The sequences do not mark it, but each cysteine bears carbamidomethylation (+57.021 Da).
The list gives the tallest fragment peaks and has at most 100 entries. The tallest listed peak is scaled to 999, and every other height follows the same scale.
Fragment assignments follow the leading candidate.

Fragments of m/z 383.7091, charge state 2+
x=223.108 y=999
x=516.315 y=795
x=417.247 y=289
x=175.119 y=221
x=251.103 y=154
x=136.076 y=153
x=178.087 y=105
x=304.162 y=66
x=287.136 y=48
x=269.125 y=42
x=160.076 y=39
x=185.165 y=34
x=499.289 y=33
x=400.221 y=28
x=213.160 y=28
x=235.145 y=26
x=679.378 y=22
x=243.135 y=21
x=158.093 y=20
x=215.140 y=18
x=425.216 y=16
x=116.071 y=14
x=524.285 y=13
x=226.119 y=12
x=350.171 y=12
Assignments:
ion	m/z
a2+	223.108
y4+	516.315
y3+	417.247
y1+	175.119
b2+	251.103
Y immonium	136.076
y2+	304.162
y2-NH3+	287.136
internal VL-CO	185.165
y4-NH3+	499.289
y3-NH3+	400.221
internal VL	213.160
y5+	679.378
internal LE	243.135
y1-NH3+	158.093
internal LE-CO	215.140
b3+	350.171
Possible sequences: {"SYVLER": "99%"}
Formula: C34H55N9O11 | Calculated monoisotopic mass: 765.4021 Da | Matched intensity: 92% | Bond coverage: 5 of 5 | Source protein: Cytochrome P450 2C18 (CYP2C18, P33260) | Residues: 242-247 | Observed mass: 765.404 Da | Order not fixed by the main ion series: none

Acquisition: Sample origin: Homo sapiens. Protease for the digest: trypsin. Fragmentation method: HCD.